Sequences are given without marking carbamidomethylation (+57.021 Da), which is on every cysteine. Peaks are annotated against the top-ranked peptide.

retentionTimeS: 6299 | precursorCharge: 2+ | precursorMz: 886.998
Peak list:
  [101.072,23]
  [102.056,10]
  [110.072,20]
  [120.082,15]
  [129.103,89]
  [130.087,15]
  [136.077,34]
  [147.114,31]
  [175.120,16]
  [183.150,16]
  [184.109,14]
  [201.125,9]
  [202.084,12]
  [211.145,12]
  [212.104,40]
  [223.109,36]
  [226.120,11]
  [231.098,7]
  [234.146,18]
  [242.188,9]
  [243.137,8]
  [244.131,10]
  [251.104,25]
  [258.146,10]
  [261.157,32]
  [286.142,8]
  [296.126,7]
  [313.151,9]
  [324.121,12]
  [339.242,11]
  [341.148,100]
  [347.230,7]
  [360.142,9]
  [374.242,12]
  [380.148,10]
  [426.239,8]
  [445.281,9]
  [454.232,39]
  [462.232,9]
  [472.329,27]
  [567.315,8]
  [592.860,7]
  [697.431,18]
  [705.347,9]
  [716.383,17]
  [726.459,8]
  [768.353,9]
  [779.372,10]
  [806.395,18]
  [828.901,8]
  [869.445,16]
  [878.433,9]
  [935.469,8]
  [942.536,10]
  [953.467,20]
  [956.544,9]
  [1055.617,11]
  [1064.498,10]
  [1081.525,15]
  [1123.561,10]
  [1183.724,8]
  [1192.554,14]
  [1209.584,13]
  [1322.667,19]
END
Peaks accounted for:
ion	m/z
imm(E)	102.056
y1-H2O	129.103
y1-NH3	130.087
imm(Y)	136.077
y1	147.114
a2	223.109
y2-NH3	244.131
b2	251.104
y2	261.157
int(PIK)	339.242
y3	374.242
b3	380.148
y4	445.281
y13(2+)	697.431
y7	726.459
y9	942.536
y10	1055.617
y11	1183.724
Candidate: SYEPIKLDTPLAALNK
Posterior probability: 99%
Formula: C81H133N19O25
Calculated mass: 1771.9720 Da
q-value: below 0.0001
Neutral mass: 1771.981 Da
Order not shown by the fragments: S1-Y2, P4-I5, D8-T9, P10-A12

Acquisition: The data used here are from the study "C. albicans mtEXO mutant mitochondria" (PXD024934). The biological material was derived from Candida albicans. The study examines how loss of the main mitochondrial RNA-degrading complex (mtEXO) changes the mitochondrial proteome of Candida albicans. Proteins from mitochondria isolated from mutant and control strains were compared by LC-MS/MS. Experimental condition: material: isolated mitochondria; extract: FASP trypsin digest. Proteolytic enzyme: trypsin. Acquisition details: instrument LTQ Orbitrap Elite, fragmentation HCD.